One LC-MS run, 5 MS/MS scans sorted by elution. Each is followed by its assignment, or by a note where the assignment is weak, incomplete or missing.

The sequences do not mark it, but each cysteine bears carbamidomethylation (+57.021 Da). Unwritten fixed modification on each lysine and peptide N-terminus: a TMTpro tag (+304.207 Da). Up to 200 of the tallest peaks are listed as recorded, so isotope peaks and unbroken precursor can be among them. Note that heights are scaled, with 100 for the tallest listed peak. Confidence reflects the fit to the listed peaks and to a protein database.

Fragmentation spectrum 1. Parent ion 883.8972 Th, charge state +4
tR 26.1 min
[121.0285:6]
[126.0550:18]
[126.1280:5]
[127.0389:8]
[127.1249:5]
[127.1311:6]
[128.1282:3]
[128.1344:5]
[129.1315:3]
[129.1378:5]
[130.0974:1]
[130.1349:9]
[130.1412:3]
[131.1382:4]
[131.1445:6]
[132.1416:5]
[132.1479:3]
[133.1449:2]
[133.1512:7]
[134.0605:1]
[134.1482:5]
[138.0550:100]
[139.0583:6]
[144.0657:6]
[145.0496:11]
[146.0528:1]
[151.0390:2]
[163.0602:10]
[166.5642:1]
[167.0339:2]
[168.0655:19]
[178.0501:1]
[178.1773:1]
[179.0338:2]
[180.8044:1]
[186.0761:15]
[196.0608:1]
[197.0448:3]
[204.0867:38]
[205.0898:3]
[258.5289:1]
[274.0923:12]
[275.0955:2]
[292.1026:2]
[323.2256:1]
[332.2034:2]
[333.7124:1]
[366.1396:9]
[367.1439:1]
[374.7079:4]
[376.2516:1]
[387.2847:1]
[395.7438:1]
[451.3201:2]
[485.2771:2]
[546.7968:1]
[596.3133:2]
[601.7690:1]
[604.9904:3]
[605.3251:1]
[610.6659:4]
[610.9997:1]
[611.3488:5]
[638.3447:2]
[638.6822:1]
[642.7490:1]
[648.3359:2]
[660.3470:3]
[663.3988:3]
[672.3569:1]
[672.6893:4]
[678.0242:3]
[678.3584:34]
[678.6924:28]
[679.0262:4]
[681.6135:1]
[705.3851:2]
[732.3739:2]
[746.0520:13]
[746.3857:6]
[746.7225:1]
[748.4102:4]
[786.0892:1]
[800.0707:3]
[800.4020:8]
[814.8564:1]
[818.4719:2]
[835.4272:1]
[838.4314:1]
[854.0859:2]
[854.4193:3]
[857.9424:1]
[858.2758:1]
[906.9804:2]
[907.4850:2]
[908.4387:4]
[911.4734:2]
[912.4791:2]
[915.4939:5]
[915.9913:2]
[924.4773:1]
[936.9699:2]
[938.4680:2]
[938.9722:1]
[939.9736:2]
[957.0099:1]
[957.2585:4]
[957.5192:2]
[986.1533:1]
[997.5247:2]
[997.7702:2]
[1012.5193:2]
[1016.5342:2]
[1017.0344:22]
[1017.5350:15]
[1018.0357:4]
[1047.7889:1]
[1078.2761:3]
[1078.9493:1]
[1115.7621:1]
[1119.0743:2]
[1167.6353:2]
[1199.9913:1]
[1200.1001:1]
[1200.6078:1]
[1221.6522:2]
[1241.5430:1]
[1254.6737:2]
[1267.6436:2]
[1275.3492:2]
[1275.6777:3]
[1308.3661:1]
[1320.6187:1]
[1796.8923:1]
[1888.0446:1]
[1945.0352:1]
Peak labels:
* 126.1280 = reporter
* 127.1249 = reporter
* 127.1311 = reporter
* 128.1282 = reporter
* 128.1344 = reporter
* 129.1315 = reporter
* 129.1378 = reporter
* 130.1349 = reporter
* 130.1412 = reporter
* 131.1382 = reporter
* 131.1445 = reporter
* 132.1416 = reporter
* 132.1479 = reporter
* 133.1449 = reporter
* 133.1512 = reporter
* 134.1482 = reporter
* 138.0550 = HexNAc fragment
* 139.0583 = HexNAc fragment 13C
* 144.0657 = HexNAc fragment
* 168.0655 = HexNAc-2H2O
* 186.0761 = HexNAc-H2O
* 204.0867 = HexNAc
* 205.0898 = HexNAc 13C
* 366.1396 = HexHexNAc
* 367.1439 = HexHexNAc 13C
* 374.7079 = y3++
* 376.2516 = b1
* 451.3201 = y1
* 610.6659 = Y0+++
* 610.9997 = Y0+++ 13C
* 611.3488 = y2
* 678.3584 = Y1+++
* 678.6924 = Y1+++ 13C
* 679.0262 = Y1+++ 13C2
* 705.3851 = b4
* 746.0520 = Y2+++
* 746.3857 = Y2+++ 13C
* 746.7225 = Y2+++ 13C2
* 748.4102 = y3
* 800.0707 = Y3+++
* 818.4719 = b5
* 854.0859 = Y4+++
* 854.4193 = Y4+++ 13C
* 911.4734 = y4
* 912.4791 = y4 13C
* 915.4939 = Y0++
* 915.9913 = Y0++ 13C
* 1012.5193 = y5
* 1017.0344 = Y1++
* 1017.5350 = Y1++ 13C
* 1018.0357 = Y1++ 13C2
Plausible peptides:
#1 ASQNITYHCK, glycosylated (about 1703 Da of glycan, composition uncertain) (confidence 0.90)

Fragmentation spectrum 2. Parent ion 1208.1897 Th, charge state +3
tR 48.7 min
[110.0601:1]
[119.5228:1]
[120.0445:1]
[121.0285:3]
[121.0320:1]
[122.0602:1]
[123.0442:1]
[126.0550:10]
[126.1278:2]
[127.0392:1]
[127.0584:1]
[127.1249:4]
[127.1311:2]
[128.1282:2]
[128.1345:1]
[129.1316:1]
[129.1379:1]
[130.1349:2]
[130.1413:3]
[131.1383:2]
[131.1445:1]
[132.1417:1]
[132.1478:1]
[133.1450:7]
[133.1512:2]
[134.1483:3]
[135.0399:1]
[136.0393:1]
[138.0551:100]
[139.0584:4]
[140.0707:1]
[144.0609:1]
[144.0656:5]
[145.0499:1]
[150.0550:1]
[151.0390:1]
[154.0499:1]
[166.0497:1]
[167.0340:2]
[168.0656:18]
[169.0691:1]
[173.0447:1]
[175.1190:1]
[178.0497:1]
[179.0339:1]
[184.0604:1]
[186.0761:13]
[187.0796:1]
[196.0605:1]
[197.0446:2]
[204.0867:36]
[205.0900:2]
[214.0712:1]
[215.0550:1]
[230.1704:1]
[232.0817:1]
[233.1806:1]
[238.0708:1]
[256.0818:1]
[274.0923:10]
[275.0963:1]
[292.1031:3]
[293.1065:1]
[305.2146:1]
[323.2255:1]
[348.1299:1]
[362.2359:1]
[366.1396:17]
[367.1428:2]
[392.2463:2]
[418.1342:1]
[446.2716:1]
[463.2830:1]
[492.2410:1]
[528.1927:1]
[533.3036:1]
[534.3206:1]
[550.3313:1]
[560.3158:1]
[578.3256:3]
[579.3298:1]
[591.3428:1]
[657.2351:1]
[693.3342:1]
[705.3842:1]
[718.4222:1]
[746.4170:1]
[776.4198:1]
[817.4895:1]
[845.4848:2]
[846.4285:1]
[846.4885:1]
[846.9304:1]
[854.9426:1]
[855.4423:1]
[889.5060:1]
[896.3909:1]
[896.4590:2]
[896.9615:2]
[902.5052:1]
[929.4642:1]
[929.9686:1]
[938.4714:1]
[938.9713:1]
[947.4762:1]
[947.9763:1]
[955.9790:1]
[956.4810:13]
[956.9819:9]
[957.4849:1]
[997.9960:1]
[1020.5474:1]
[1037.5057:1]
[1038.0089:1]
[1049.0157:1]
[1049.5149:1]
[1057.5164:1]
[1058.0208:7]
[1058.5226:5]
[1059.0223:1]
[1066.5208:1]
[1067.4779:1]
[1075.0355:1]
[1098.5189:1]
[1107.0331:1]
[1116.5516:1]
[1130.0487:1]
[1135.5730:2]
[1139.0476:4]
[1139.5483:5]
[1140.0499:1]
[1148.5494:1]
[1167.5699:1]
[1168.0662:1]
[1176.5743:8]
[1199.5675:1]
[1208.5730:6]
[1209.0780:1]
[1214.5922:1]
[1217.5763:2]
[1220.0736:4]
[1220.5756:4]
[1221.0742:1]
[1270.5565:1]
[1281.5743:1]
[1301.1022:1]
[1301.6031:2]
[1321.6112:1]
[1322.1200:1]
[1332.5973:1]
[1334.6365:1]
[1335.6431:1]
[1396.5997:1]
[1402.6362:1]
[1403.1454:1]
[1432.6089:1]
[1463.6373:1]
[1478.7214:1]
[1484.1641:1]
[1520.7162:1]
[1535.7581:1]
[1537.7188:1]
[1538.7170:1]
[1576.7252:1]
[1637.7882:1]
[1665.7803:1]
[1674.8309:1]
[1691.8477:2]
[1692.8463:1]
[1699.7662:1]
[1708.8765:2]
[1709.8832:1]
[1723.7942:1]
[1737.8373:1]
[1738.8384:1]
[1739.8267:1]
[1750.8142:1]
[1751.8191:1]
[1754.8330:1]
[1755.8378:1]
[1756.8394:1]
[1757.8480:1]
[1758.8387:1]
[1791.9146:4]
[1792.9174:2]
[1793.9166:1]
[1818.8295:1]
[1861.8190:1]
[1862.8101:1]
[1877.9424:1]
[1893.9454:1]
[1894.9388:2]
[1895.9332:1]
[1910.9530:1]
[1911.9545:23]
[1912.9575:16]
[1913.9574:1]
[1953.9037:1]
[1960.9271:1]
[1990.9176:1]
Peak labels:
* 126.1278 = reporter
* 127.1249 = reporter
* 127.1311 = reporter
* 128.1282 = reporter
* 128.1345 = reporter
* 129.1316 = reporter
* 129.1379 = reporter
* 130.1349 = reporter
* 130.1413 = reporter
* 131.1383 = reporter
* 131.1445 = reporter
* 132.1417 = reporter
* 132.1478 = reporter
* 133.1450 = reporter
* 133.1512 = reporter
* 134.1483 = reporter
* 138.0551 = HexNAc fragment
* 139.0584 = HexNAc fragment 13C
* 144.0656 = HexNAc fragment
* 168.0656 = HexNAc-2H2O
* 169.0691 = HexNAc-2H2O 13C
* 186.0761 = HexNAc-H2O
* 187.0796 = HexNAc-H2O 13C
* 204.0867 = HexNAc
* 205.0900 = HexNAc 13C
* 274.0923 = NeuAc-H2O
* 275.0963 = NeuAc-H2O 13C
* 292.1031 = NeuAc
* 293.1065 = NeuAc 13C
* 305.2146 = tag ion
* 366.1396 = HexHexNAc
* 367.1428 = HexHexNAc 13C
* 392.2463 = b1
* 578.3256 = b2
* 579.3298 = b2 13C
* 817.4895 = a5
* 845.4848 = b5
* 846.4885 = b5 13C
* 854.9426 = Y0++
* 855.4423 = Y0++ 13C
* 956.4810 = Y1++
* 956.9819 = Y1++ 13C
* 957.4849 = Y1++ 13C2
* 1058.0208 = Y2++
* 1058.5226 = Y2++ 13C
* 1059.0223 = Y2++ 13C2
* 1139.0476 = Y3++
* 1139.5483 = Y3++ 13C
* 1140.0499 = Y3++ 13C2
* 1176.5743 = b8
* 1220.0736 = Y4++
* 1220.5756 = Y4++ 13C
* 1221.0742 = Y4++ 13C2
* 1301.1022 = Y5++
* 1301.6031 = Y5++ 13C
* 1708.8765 = Y0
* 1709.8832 = Y0 13C
* 1911.9545 = Y1
* 1912.9575 = Y1 13C
* 1913.9574 = Y1 13C2
Plausible peptides:
#1 SWPAVGN[Glycan:HexNAc4Hex5NeuAc1]CSSALR (confidence 0.90)
Mods: an N-glycan of composition HexNAc4Hex5NeuAc1 on N7
Protein's organism: Homo sapiens

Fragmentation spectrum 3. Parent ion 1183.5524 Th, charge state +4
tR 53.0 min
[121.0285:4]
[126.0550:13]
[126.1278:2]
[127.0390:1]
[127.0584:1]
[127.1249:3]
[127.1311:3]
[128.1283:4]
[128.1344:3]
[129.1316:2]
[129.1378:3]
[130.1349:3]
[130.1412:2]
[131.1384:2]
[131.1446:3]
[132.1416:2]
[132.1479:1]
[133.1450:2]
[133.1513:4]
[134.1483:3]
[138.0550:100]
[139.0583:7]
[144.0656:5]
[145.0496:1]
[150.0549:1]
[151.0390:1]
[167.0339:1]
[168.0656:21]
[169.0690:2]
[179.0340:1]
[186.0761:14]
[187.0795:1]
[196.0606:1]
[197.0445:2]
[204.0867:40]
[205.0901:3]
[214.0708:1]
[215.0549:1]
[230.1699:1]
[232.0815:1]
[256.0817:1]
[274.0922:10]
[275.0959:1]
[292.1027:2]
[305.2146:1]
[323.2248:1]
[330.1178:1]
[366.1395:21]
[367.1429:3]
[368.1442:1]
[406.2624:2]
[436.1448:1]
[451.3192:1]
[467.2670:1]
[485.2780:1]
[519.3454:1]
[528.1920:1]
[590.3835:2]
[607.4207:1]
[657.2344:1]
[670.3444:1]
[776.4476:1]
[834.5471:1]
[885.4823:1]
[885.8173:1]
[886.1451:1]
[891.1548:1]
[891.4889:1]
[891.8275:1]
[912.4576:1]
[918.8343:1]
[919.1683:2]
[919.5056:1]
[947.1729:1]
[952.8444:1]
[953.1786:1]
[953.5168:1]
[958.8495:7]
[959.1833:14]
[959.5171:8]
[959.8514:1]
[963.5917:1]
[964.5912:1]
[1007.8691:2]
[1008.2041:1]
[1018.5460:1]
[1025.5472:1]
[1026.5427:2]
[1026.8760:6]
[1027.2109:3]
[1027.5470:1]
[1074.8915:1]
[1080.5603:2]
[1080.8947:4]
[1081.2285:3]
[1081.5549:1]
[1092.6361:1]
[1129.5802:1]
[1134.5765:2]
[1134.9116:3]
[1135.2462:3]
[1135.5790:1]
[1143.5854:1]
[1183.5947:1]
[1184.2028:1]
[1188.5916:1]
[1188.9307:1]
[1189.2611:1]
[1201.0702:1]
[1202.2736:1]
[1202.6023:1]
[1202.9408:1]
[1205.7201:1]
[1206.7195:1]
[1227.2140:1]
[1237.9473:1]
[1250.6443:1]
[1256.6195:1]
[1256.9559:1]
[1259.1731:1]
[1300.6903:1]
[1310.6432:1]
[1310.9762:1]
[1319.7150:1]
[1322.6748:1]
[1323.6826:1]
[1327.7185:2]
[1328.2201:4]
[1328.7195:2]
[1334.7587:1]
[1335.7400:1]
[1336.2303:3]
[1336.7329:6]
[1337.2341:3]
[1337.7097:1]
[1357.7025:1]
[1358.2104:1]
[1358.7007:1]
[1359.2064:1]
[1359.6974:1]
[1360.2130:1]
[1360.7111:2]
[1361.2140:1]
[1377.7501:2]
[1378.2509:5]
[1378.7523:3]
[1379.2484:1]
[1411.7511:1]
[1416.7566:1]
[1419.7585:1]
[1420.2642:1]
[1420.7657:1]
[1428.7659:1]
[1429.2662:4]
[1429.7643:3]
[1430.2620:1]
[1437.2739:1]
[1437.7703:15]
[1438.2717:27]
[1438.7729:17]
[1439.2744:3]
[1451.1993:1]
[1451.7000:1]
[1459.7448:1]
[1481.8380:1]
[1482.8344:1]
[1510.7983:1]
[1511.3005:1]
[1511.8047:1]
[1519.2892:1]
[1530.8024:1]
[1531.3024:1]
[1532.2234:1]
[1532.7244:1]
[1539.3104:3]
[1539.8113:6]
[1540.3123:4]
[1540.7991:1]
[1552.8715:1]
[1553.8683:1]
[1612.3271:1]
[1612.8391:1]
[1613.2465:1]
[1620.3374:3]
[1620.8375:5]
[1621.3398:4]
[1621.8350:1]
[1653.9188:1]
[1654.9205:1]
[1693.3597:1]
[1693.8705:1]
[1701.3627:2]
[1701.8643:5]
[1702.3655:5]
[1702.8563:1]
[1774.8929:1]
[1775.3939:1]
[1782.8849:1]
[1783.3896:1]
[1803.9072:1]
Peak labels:
* 126.1278 = reporter
* 127.1249 = reporter
* 127.1311 = reporter
* 128.1283 = reporter
* 128.1344 = reporter
* 129.1316 = reporter
* 129.1378 = reporter
* 130.1349 = reporter
* 130.1412 = reporter
* 131.1384 = reporter
* 131.1446 = reporter
* 132.1416 = reporter
* 132.1479 = reporter
* 133.1450 = reporter
* 133.1513 = reporter
* 134.1483 = reporter
* 138.0550 = HexNAc fragment
* 139.0583 = HexNAc fragment 13C
* 144.0656 = HexNAc fragment
* 168.0656 = HexNAc-2H2O
* 169.0690 = HexNAc-2H2O 13C
* 186.0761 = HexNAc-H2O
* 187.0795 = HexNAc-H2O 13C
* 204.0867 = HexNAc
* 205.0901 = HexNAc 13C
* 274.0922 = NeuAc-H2O
* 275.0959 = NeuAc-H2O 13C
* 292.1027 = NeuAc
* 305.2146 = tag ion
* 366.1395 = HexHexNAc
* 367.1429 = HexHexNAc 13C
* 368.1442 = HexHexNAc 13C2
* 406.2624 = b1
* 528.1920 = Hex2HexNAc
* 590.3835 = b3
* 776.4476 = b5
* 958.8495 = Y1+++
* 959.1833 = Y1+++ 13C
* 959.5171 = Y1+++ 13C2
* 959.8514 = Y1+++ 13C3
* 1026.5427 = Y2+++
* 1026.8760 = Y2+++ 13C
* 1027.2109 = Y2+++ 13C2
* 1027.5470 = Y2+++ 13C3
* 1080.5603 = Y3+++
* 1080.8947 = Y3+++ 13C
* 1081.2285 = Y3+++ 13C2
* 1081.5549 = Y3+++ 13C3
* 1134.5765 = Y4+++
* 1134.9116 = Y4+++ 13C
* 1135.2462 = Y4+++ 13C2
* 1135.5790 = Y4+++ 13C3
* 1205.7201 = y7
* 1206.7195 = y7 13C
* 1336.2303 = Y0++
* 1336.7329 = Y0++ 13C
* 1337.2341 = Y0++ 13C2
* 1437.7703 = Y1++
* 1438.2717 = Y1++ 13C
* 1438.7729 = Y1++ 13C2
* 1439.2744 = Y1++ 13C3
* 1539.3104 = Y2++
* 1539.8113 = Y2++ 13C
* 1540.3123 = Y2++ 13C2
* 1620.3374 = Y3++
* 1620.8375 = Y3++ 13C
* 1621.3398 = Y3++ 13C2
* 1621.8350 = Y3++ 13C3
* 1701.3627 = Y4++
* 1701.8643 = Y4++ 13C
* 1702.3655 = Y4++ 13C2
* 1702.8563 = Y4++ 13C3
Plausible peptides:
#1 TLAGENQTAFEIEELNRK plus an N-glycan near 2060 Da; its composition is open (confidence 0.90)

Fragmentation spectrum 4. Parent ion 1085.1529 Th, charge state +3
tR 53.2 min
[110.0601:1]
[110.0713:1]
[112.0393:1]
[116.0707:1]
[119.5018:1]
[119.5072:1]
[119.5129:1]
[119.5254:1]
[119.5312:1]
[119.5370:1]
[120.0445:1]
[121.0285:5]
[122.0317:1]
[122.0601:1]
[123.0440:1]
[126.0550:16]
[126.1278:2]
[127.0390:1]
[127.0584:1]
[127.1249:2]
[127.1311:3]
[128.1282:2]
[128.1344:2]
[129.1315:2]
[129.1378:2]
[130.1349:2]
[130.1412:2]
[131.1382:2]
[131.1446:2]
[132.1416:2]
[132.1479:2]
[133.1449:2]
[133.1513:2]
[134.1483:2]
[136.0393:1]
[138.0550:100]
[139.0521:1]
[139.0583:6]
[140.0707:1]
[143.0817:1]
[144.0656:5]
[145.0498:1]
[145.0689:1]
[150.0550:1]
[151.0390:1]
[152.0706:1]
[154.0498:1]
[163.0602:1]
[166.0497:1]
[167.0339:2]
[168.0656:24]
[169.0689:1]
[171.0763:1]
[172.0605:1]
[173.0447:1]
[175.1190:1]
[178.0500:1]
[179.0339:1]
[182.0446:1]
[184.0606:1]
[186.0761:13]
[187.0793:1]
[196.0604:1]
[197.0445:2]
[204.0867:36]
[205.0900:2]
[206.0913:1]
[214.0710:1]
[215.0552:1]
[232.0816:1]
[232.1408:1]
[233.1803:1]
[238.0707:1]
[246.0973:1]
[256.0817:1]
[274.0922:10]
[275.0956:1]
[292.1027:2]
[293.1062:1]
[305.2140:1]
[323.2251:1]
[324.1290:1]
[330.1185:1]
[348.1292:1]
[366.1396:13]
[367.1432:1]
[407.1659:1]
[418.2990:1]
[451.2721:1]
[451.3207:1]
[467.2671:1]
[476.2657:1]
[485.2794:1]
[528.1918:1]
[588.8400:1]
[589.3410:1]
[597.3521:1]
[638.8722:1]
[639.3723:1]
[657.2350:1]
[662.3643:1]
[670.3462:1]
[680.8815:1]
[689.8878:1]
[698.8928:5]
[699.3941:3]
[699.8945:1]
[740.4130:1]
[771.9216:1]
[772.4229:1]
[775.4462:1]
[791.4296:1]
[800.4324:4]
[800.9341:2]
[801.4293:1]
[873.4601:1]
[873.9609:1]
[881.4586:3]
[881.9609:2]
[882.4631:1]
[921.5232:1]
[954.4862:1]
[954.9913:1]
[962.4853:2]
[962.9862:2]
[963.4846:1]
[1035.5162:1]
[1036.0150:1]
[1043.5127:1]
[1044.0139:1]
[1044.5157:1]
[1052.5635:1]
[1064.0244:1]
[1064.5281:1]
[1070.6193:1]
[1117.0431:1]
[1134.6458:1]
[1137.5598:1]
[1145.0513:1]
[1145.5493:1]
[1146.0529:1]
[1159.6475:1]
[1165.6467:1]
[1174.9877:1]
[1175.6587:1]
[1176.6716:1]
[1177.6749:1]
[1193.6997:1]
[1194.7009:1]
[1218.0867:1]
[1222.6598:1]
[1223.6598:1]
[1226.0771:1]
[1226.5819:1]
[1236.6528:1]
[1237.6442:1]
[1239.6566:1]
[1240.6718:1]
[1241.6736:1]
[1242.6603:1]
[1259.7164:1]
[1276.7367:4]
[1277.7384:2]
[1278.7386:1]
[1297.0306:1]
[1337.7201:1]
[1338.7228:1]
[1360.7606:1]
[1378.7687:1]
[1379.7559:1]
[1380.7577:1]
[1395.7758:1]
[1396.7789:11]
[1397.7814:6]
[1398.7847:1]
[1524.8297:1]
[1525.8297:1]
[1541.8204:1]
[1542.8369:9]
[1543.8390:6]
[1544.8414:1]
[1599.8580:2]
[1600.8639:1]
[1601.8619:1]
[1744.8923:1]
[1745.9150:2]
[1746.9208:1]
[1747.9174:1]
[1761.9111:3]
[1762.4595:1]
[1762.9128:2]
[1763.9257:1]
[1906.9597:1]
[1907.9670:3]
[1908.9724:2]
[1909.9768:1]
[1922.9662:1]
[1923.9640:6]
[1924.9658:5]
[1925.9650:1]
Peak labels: nothing assigned
Plausible peptides: no reliable match

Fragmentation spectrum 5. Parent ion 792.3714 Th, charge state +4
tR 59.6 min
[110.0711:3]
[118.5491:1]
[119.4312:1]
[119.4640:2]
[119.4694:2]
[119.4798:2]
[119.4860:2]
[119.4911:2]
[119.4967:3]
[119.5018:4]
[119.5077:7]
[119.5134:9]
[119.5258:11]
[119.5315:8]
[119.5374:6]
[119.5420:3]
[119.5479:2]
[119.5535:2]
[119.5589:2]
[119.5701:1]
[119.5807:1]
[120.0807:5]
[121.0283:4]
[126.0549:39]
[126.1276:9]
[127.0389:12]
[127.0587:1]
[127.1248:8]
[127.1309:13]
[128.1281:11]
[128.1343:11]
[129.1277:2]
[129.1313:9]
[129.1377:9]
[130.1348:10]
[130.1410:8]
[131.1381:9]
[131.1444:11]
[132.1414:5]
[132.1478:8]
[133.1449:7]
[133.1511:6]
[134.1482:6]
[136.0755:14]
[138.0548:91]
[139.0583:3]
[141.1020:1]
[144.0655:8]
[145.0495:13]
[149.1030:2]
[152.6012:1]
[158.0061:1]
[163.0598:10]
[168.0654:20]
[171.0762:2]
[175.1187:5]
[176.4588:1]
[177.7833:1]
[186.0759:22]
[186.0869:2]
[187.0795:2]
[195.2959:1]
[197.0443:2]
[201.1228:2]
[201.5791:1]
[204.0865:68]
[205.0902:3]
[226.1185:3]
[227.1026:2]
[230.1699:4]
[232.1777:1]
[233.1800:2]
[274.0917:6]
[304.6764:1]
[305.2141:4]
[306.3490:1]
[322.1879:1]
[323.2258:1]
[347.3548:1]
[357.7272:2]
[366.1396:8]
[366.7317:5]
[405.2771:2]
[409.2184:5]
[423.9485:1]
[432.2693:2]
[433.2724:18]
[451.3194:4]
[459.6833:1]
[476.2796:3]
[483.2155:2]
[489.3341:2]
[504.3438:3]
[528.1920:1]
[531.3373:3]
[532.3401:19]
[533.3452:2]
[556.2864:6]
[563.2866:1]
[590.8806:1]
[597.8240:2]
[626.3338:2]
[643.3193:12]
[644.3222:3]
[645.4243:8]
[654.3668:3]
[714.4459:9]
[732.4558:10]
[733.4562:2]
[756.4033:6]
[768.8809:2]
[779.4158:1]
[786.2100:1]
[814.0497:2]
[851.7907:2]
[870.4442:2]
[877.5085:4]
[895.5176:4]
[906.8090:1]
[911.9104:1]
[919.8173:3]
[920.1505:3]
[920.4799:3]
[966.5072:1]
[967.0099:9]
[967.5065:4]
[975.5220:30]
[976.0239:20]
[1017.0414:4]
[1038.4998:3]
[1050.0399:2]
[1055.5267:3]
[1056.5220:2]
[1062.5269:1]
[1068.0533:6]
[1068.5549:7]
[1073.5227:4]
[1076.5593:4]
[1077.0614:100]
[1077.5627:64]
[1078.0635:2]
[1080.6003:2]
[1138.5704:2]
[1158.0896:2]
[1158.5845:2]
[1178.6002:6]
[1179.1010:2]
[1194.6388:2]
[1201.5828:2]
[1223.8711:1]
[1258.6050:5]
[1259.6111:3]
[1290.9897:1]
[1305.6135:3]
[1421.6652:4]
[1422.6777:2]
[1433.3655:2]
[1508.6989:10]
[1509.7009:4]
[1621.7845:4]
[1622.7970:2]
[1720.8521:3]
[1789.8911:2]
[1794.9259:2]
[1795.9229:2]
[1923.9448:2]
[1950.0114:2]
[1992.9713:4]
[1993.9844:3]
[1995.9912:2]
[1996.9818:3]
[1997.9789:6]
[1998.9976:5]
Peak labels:
* 120.0807 = F immonium
* 126.1276 = reporter
* 127.1248 = reporter
* 127.1309 = reporter
* 128.1281 = reporter
* 128.1343 = reporter
* 129.1277 = reporter
* 129.1313 = reporter
* 129.1377 = reporter
* 130.1348 = reporter
* 130.1410 = reporter
* 131.1381 = reporter
* 131.1444 = reporter
* 132.1414 = reporter
* 132.1478 = reporter
* 133.1449 = reporter
* 133.1511 = reporter
* 134.1482 = reporter
* 136.0755 = Y immonium
* 138.0548 = HexNAc fragment
* 139.0583 = HexNAc fragment 13C
* 144.0655 = HexNAc fragment
* 168.0654 = HexNAc-2H2O
* 175.1187 = y1
* 186.0759 = HexNAc-H2O
* 186.0869 = internal-GQ
* 187.0795 = HexNAc-H2O 13C
* 201.1228 = internal-LS
* 204.0865 = HexNAc
* 205.0902 = HexNAc 13C
* 305.2141 = tag ion
* 366.1396 = HexHexNAc
* 405.2771 = a1
* 409.2184 = y3
* 433.2724 = b1
* 504.3438 = a2
* 532.3401 = b2
* 533.3452 = b2 13C
* 556.2864 = y4
* 643.3193 = y5
* 644.3222 = y5 13C
* 645.4243 = b3
* 714.4459 = b4-H2O
* 732.4558 = b4
* 733.4562 = b4 13C
* 756.4033 = y6
* 870.4442 = y7
* 877.5085 = b5-H2O
* 895.5176 = b5
* 975.5220 = Y0++
* 976.0239 = Y0++ 13C
* 1038.4998 = y9-NH3
* 1055.5267 = y9
* 1056.5220 = y9 13C
* 1077.0614 = Y1++
* 1077.5627 = Y1++ 13C
* 1078.0635 = Y1++ 13C2
* 1080.6003 = b7
* 1178.6002 = Y2++
* 1179.1010 = Y2++ 13C
* 1194.6388 = b8
* 1305.6135 = y11
Plausible peptides:
#1 QVLSYGQN[Glycan:HexNAc2Hex5]LSFSFR (confidence 0.90)
Mods: an N-glycan of composition HexNAc2Hex5 on N8
Protein's organism: Homo sapiens

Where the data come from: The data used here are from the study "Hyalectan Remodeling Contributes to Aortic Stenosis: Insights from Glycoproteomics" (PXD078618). Organism: Homo sapiens. Enzyme used for proteolysis: trypsin. Setup: Orbitrap Ascend, HCD.